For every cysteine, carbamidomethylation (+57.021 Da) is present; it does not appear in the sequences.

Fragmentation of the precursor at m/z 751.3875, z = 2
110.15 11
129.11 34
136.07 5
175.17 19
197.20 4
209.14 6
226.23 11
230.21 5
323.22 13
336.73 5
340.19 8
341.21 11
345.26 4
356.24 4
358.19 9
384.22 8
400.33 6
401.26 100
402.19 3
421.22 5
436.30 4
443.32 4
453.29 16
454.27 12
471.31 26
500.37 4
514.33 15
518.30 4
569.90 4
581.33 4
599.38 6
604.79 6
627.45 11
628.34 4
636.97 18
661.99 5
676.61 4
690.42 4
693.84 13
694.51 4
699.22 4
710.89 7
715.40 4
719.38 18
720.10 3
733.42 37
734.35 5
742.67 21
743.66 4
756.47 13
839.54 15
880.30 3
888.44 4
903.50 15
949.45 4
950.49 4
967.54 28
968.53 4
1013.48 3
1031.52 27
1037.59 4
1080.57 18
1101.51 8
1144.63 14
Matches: {"DNKLQM(+15.99)ELLPER": "50%", "DNKLQM(+15.99)ELIPER": "50%"}
Matched peaks, taking the likeliest candidate:
  401.26 y3
  1031.52 y8
  471.31 b4
  742.67 precursor-H2O++
  175.17 y1
  636.97 y10++
  453.29 b4-H2O
  514.33 y4
  903.50 y7
  1144.63 y9
  693.84 y11++
  756.47 y6
  341.21 b3-NH3
  627.45 y5
  358.19 b3
  384.22 y3-NH3
  1101.51 b9
  340.19 b3-H2O
  599.38 b5
  230.21 b2
  628.34 y5 iso1
  443.32 a4
  581.33 b5-H2O
  402.19 y3 iso1
  1013.48 y8-H2O

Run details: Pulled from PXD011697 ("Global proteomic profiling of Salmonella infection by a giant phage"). Sample conditions: organism: Salmonella enterica serovar Typhimurium; material: cells; medium: M9CA medium with glucose. The proteins had been digested by trypsin. Mass spectrometer used: Orbitrap Fusion Lumos. Fragment tolerance: 0.5 m/z.